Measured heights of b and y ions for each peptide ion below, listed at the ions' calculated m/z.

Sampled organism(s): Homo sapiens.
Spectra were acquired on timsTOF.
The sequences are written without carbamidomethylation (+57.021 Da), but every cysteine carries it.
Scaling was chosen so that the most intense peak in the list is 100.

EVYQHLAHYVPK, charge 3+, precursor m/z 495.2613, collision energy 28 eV
244.166	90	y2
329.153	49	b5++
343.234	51	y3
392.182	39	b3
482.772	100	y8++
506.297	20	y4
546.801	58	y9++
571.275	60	b9++
628.333	93	y10++
643.356	50	y5
714.393	46	y6
827.477	19	y7
964.536	35	y8
978.479	26	b8

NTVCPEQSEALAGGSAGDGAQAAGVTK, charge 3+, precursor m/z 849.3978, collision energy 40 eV
216.098	100	b2
404.250	64	y4
475.197	30	b4
475.287	26	y5
523.267	78	y12++
674.383	63	y7
715.865	57	y17++
745.420	35	y8
802.442	56	y9
829.351	72	b7
916.383	27	b8
917.469	25	y10
974.490	49	y11
1045.426	36	b9
1116.463	50	b10
1116.514	42	y24++
1132.559	25	y13
1189.581	30	y14
1246.602	29	y15
1414.627	19	b14

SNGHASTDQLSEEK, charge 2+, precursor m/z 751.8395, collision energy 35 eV
276.155	89	y2
396.163	78	b4
405.198	81	y3
467.200	58	b5
492.230	60	y4
554.232	65	b6
605.314	75	y5
655.279	100	b7
733.373	72	y6
770.306	74	b8
848.400	26	y7
949.447	51	y8
1011.449	84	b10
1036.479	43	y9
1098.481	24	b11
1107.516	38	y10
1301.597	50	y12
1356.566	24	b13

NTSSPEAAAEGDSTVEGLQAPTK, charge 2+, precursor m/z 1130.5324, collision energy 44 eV
345.213	27	y3
416.250	45	y4
544.309	35	y5
616.257	27	b6
687.294	100	b7
758.332	34	b8
829.369	38	b9
843.457	32	y8
958.411	36	b10
1043.573	23	y10
1130.460	32	b12
1130.605	25	y11
1302.654	36	y13
1573.770	14	y16

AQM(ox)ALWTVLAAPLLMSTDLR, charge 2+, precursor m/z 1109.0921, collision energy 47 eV
717.339	100	b6
1030.539	50	b9
1045.571	75	y9
1101.576	92	b10
1399.798	36	y13
1500.845	53	y14